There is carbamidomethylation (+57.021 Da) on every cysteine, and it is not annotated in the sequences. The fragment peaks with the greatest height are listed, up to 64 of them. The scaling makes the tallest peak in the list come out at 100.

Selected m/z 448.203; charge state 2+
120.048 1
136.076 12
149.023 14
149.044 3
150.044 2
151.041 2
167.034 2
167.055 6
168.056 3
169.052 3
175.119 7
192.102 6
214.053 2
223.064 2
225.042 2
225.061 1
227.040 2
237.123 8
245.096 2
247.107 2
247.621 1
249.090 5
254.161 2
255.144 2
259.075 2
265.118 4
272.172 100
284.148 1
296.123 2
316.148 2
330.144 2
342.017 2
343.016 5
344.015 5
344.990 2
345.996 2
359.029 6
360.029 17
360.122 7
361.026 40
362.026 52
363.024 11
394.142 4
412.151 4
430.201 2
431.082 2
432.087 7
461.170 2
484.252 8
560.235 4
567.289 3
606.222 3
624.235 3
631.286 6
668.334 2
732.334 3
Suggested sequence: YTM[Oxidation]PDPR
Confidence in the match: confident
Modified residues: oxidation on M3
Formula: C38H58N10O13S
Share of listed intensity explained: 48%
Protein: Aspartate--tRNA ligase, cytoplasmic (DARS1, P14868)
Neutral mass: 894.391 Da
Assignments:
ion	m/z
immonium Y	136.076
y1	175.119
a2	237.123
int. M[Oxidation]P	245.096
b2-H2O	247.107
int. TM[Oxidation]	249.090
y2-H2O	254.161
y2-NH3	255.144
b2	265.118
y2	272.172
y5-CH4SO(2+)	284.148
y5(2+)	316.148
int. M[Oxidation]PD	360.122
b3-H2O	394.142
b3	412.151
int. TM[Oxidation]PD	461.170
y4	484.252
b5-CH4SO	560.235
y5-CH4SO	567.289
b5-H2O	606.222
b5	624.235
y5	631.286
y6-CH4SO	668.334
y6	732.334

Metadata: The sample was prepared from Homo sapiens. Fragmentation: HCD.